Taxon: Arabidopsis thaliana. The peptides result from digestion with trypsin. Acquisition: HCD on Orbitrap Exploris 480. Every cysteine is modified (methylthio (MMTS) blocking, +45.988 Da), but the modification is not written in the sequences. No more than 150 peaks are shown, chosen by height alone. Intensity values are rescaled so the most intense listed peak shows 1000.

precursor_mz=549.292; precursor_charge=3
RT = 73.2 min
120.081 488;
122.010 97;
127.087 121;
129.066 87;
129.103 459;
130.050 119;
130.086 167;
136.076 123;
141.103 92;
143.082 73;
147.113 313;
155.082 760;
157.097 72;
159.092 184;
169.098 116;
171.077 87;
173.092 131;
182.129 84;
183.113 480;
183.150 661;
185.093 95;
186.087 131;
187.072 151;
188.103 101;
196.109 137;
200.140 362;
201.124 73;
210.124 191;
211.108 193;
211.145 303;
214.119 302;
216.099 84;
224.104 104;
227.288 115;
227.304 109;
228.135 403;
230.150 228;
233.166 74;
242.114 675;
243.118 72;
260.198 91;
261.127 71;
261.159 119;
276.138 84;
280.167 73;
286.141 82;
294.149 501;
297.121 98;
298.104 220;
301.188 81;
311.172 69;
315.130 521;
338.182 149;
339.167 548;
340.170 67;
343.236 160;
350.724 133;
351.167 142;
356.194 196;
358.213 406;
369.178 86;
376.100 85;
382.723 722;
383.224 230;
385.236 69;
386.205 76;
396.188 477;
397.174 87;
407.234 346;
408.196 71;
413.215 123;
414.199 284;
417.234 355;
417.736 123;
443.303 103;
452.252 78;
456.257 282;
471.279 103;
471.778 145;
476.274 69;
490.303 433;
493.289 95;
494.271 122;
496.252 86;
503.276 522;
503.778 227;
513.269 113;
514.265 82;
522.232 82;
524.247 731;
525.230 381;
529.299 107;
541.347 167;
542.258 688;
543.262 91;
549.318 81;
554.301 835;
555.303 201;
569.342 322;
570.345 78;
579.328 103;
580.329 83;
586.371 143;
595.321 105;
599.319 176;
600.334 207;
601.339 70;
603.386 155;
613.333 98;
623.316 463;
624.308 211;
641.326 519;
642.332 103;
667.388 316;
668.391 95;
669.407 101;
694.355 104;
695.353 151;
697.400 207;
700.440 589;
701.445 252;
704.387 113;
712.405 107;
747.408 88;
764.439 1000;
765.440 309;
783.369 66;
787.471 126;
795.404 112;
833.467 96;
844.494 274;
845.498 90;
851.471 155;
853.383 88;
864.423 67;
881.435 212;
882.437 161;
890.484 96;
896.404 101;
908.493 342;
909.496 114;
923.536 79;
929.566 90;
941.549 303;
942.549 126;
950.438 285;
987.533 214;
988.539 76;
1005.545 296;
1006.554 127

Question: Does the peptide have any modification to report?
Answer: Yes, it bears oxidation on M14.

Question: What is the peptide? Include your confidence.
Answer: QVQGEVPGSPIFIM(ox)K
Estimated probability: 99%

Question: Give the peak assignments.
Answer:
120.081: immonium F
127.087: internal-PG-CO
129.103: y1-H2O+
130.086: y1-NH3+
147.113: y1+
155.082: internal-PG
157.097: internal-SP-CO
183.150: internal-PI-CO
185.093: internal-SP
186.087: internal-QG
187.072: internal-GE
200.140: a2+
210.124: b2-H2O+
211.108: b2-NH3+
211.145: internal-PI
224.104: internal-PGS-H2O
228.135: b2+
230.150: y2-CH4SO+
233.166: internal-IF-CO
242.114: internal-PGS
243.118: internal-PGS 13C
261.127: internal-IM(ox)
261.159: internal-IF
276.138: y2-H2O+
286.141: internal-GEV
294.149: y2+
297.121: internal-QGE-H2O
315.130: internal-QGE
338.182: b3-H2O+
339.167: b3-NH3+
340.170: b3-NH3+ 13C
343.236: y3-CH4SO+
350.724: y6-CH4SO++
356.194: b3+
358.213: internal-PIF
382.723: y6++
383.224: y6++ 13C
396.188: b4-NH3+
407.234: y3+
408.196: internal-FIM(ox)
413.215: b4+
414.199: internal-VQGE
417.234: y7-H2O++
417.736: y7-H2O++ 13C
452.252: internal-PGSPI
471.279: y9-CH4SO++
490.303: y4-CH4SO+
494.271: y9-H2O++
503.276: y9++
503.778: y9++ 13C
514.265: a5+
524.247: b5-H2O+
525.230: b5-NH3+
542.258: b5+
543.262: b5+ 13C
554.301: y4+
555.303: y4+ 13C
599.319: internal-PGSPIF
603.386: y5-CH4SO+
613.333: a6+
623.316: b6-H2O+
641.326: b6+
642.332: b6+ 13C
667.388: y5+
668.391: y5+ 13C
700.440: y6-CH4SO+
701.445: y6-CH4SO+ 13C
747.408: y6-NH3+
764.439: y6+
765.440: y6+ 13C
787.471: y7-CH4SO+
795.404: b8+
833.467: y7-H2O+
844.494: y8-CH4SO+
845.498: y8-CH4SO+ 13C
851.471: y7+
864.423: b9-H2O+
890.484: y8-H2O+
908.493: y8+
909.496: y8+ 13C
941.549: y9-CH4SO+
942.549: y9-CH4SO+ 13C
987.533: y9-H2O+
988.539: y9-H2O+ 13C
1005.545: y9+
1006.554: y9+ 13C

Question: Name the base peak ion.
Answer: The identity of the m/z 764.439 peak is y6+: the last 6 residues (PIFIMK), charge 1+.

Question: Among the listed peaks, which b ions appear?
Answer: b2, b3, b4, b5, b6 and b8.

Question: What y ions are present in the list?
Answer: y1, y2, y3, y4, y5, y6, y7, y8 and y9.